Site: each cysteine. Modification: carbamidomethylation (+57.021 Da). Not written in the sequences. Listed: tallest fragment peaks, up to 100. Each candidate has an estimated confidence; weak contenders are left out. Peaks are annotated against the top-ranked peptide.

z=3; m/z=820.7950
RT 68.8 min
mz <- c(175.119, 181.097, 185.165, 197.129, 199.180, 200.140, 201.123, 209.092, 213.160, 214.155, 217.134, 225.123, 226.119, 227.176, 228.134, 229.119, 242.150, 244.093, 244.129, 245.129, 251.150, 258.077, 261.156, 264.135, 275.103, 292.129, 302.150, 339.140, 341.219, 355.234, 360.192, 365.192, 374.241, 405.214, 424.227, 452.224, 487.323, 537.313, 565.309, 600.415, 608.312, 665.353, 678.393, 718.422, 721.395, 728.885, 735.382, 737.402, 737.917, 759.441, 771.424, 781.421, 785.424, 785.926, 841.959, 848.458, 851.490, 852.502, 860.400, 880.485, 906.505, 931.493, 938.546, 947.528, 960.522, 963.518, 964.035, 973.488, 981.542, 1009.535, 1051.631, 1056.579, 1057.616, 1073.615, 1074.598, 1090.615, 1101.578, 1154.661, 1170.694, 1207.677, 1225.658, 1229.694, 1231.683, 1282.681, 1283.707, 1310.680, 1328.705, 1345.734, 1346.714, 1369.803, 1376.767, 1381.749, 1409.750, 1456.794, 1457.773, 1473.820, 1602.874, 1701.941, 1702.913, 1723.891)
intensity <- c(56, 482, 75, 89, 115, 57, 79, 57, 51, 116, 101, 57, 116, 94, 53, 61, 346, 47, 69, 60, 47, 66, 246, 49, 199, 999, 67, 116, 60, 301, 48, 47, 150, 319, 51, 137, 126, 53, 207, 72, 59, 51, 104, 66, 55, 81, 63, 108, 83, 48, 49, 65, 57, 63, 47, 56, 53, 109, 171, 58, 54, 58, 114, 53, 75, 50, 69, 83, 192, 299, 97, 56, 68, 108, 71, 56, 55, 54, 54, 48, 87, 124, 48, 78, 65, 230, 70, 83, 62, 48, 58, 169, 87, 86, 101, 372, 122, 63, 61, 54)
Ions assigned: nothing assigned
First choice: no reliable match

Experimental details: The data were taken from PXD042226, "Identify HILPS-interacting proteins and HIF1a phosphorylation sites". In terms of species, the sample is from Homo sapiens. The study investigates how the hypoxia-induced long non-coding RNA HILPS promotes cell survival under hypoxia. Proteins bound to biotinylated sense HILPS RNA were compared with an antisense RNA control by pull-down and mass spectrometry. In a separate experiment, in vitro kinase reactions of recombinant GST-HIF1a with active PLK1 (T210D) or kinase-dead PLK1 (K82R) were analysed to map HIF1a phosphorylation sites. Experimental condition: material: in vitro kinase reaction (recombinant GST-HIF1a); treatment: kinase: PLK1 T210D (active). Protein digestion was performed with trypsin. Instrument and fragmentation method: Q Exactive, HCD.